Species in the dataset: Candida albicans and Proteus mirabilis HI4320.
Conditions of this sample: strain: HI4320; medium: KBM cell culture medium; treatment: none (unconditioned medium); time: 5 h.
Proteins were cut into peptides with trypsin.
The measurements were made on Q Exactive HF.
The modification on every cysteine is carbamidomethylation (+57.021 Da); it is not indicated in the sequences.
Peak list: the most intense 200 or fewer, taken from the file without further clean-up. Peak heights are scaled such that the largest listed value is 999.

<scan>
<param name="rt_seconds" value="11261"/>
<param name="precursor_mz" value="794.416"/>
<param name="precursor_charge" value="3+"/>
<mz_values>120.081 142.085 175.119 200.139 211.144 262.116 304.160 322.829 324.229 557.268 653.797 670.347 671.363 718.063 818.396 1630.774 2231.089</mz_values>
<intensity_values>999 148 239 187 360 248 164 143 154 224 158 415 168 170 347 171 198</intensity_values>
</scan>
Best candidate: (pyro)-QLAFNILPLLVDNEGSIQEER
Estimated confidence: good, 90%
Next best: -
Mods: cyclisation to pyroglutamate on the N-terminus
Monoisotopic mass: 2380.2274 Da
Cleavages seen: 5 of 20
Taxon: Proteus mirabilis
Neutral mass: 2380.226 Da
Residues whose order the peaks leave open: Q1-N5, L7-E14, G15-E19
Explained peaks:
ion	m/z
imm F	120.081
y1	175.119
internal-LP	211.144
internal-FN	262.116
y2	304.160
b5	557.268
b6	670.347
y7	818.396